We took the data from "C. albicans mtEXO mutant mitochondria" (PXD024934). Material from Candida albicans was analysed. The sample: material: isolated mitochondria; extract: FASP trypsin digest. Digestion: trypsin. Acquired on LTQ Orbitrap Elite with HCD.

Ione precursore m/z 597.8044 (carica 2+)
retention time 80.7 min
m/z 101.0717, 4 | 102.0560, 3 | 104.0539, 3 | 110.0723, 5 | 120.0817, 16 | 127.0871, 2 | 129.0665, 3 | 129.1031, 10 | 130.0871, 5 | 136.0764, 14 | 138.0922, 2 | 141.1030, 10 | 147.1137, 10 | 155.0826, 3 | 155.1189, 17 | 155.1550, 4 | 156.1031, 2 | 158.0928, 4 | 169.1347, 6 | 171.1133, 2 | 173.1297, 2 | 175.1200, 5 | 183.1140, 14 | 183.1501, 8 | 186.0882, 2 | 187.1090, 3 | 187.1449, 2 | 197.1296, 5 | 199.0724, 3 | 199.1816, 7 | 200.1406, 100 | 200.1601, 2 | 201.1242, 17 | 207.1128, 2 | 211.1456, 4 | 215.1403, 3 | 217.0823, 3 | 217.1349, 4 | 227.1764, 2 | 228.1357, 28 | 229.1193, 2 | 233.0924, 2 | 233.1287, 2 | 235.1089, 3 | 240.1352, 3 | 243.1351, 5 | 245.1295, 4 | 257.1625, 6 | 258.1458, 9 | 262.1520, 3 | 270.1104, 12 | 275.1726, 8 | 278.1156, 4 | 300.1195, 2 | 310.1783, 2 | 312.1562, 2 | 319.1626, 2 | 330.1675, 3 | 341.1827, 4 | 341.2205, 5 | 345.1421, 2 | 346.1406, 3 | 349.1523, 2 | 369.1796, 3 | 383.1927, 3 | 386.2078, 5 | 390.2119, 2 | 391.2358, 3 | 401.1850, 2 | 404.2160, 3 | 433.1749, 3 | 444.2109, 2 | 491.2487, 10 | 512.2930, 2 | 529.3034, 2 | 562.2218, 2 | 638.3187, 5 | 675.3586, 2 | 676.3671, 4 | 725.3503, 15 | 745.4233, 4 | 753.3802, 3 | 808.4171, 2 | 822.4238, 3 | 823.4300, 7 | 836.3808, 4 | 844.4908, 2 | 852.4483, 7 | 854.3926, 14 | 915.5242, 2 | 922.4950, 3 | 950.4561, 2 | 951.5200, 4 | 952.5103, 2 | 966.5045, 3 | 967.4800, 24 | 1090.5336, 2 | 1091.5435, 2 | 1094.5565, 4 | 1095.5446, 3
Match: NILESFSEQK 99%
Theoretical neutral mass: 1193.5928 Da
Precursor mass error: +1.2 ppm
Matched intensity: 54%
Backbone bonds with an ion: 8 of 9
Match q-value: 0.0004
Organism: Candida albicans
Observed mass: 1193.594 Da
Order not shown by the fragments: N1-I2
Peak identities: y1 = 147.1137, y2 = 275.1726, y3 = 404.2160, y4 = 491.2487, y5 = 638.3187, y6 = 725.3503, y7 = 854.3926, y8 = 967.4800, b2 = 228.1357, b3 = 341.2205, y1-H2O = 129.1031, y1-NH3 = 130.0871, y2-H2O = 257.1625, y2-NH3 = 258.1458, y3-H2O = 386.2078, y7-H2O = 836.3808, y8-NH3 = 950.4561, a2 = 200.1406, int(ES-H2O) = 199.0724, int(IL-CO) = 199.1816, int(SF-CO) = 207.1128, int(LE-CO) = 215.1403, int(ES) = 217.0823, int(IL) = 227.1764, int(SF) = 235.1089, int(LE) = 243.1351, int(LES-H2O) = 312.1562, int(LES) = 330.1675, int(SEQ) = 345.1421, immonium Q = 101.0717, immonium E = 102.0560, immonium F = 120.0817